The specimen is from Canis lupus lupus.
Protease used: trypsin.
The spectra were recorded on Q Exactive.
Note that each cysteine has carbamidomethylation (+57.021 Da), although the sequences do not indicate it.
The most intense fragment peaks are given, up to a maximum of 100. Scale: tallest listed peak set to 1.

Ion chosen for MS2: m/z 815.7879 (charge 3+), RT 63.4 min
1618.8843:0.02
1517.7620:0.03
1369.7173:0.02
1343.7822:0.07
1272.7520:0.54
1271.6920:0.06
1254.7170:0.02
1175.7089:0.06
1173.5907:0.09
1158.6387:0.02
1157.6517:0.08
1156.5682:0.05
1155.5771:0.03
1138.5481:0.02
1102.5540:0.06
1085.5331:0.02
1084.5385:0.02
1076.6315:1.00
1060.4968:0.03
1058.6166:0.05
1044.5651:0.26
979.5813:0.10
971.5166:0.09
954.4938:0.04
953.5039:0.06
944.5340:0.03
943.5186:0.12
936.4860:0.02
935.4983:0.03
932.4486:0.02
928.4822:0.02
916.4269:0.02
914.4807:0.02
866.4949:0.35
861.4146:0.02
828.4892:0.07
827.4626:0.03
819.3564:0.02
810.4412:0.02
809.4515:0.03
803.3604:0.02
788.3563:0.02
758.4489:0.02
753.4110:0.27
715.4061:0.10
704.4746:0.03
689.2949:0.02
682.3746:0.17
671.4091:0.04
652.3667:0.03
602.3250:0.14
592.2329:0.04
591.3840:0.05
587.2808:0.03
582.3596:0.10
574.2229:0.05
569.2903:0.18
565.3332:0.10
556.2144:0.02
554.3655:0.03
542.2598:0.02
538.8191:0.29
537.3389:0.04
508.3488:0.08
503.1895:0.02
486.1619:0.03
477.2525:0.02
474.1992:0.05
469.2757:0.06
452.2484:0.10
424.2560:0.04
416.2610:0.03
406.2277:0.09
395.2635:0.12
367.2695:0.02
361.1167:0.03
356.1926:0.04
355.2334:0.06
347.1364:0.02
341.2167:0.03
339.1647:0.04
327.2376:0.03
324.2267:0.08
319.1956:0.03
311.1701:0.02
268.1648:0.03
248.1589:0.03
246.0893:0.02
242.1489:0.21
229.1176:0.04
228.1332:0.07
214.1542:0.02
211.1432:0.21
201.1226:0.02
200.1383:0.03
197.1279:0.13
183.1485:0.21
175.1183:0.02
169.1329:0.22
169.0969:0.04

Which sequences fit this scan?
1. GAILNISSASGMAPVPLLAIYSATK: very high

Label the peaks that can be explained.
m/z 248.1589: y2
m/z 319.1956: y3
m/z 406.2277: y4
m/z 569.2903: y5
m/z 682.3746: y6
m/z 753.4110: y7
m/z 866.4949: y8
m/z 979.5813: y9
m/z 1076.6315: y10
m/z 538.8191: y10²⁺
m/z 1175.7089: y11
m/z 1272.7520: y12
m/z 1343.7822: y13
m/z 1618.8843: y16
m/z 242.1489: b3
m/z 355.2334: b4
m/z 469.2757: b5
m/z 582.3596: b6
m/z 827.4626: b9
m/z 971.5166: b11
m/z 1102.5540: b12
m/z 1173.5907: b13
m/z 1369.7173: b15
m/z 1058.6166: y10-H2O
m/z 452.2484: b5-NH3
m/z 565.3332: b6-NH3
m/z 652.3667: b7-NH3
m/z 809.4515: b9-H2O
m/z 953.5039: b11-H2O
m/z 954.4938: b11-NH3
m/z 1084.5385: b12-H2O
m/z 1085.5331: b12-NH3
m/z 1155.5771: b13-H2O
m/z 1156.5682: b13-NH3
m/z 214.1542: a3
m/z 327.2376: a4
m/z 554.3655: a6
m/z 943.5186: a11
m/z 169.0969: int. AP
m/z 169.1329: int. PV-CO
m/z 183.1485: int. PL-CO
m/z 197.1279: int. PV
m/z 200.1383: int. LN-CO
m/z 201.1226: int. IS
m/z 211.1432: int. PL
m/z 228.1332: int. LN
m/z 268.1648: int. APV
m/z 324.2267: int. PLL
m/z 341.2167: int. ILN
m/z 347.1364: int. ASGM
m/z 395.2635: int. PLLA
m/z 508.3488: int. PLLAI
m/z 591.3840: int. PVPLLA
m/z 671.4091: int. PLLAIY

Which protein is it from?
Very-long-chain 3-oxoacyl-CoA reductase (HSD17B12, A0A8C0MDV5), residues 182 to 206.

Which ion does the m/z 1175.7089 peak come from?
The peak at m/z 1175.7089 is assigned to y11, which represents the last 11 residues (VPLLAIYSATK), charge 1+.

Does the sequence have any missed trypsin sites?
Zero missed sites.

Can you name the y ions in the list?
y2, y3, y4, y5, y6, y7, y8, y9, y10, y11, y12, y13 and y16.